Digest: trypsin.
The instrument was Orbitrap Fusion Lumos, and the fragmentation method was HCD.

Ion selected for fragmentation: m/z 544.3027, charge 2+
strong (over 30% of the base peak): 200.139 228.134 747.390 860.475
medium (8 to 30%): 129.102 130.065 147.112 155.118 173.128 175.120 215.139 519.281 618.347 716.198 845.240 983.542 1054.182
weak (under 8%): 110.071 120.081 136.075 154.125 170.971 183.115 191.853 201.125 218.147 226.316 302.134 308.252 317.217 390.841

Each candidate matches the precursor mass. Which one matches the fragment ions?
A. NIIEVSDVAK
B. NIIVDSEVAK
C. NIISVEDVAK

Answer: A

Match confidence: high
Interpreted peaks: 129.102 (y1-18) | 147.112 (y1) | 200.139 (a2) | 201.125 (y2-17) | 218.147 (y2) | 228.134 (b2) | 302.134 (internal-VSD) | 317.217 (y3) | 519.281 (y5) | 618.347 (y6) | 747.390 (y7) | 860.475 (y8)